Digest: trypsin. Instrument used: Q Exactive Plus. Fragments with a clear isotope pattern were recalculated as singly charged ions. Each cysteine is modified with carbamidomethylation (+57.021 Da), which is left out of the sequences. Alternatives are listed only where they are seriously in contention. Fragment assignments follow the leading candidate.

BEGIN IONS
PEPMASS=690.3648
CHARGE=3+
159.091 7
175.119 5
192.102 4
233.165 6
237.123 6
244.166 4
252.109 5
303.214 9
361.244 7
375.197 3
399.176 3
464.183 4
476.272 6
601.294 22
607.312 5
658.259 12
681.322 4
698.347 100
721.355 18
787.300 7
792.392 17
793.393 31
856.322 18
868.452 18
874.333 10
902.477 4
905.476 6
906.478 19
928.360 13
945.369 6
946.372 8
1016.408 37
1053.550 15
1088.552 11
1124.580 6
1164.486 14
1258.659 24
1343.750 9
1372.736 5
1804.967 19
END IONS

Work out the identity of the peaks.
y1 (175.119) | y3 (375.197) | y5 (601.294) | y6 (698.347) | y8 (868.452) | y16 (1804.967) | b8 (902.477) | b9 (1088.552) | b11 (1258.659) | y6-NH3 (681.322) | a2 (237.123) | Imm-W (159.091)

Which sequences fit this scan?
YTGPVRVEWIGIPPEAER
Probability: 0.99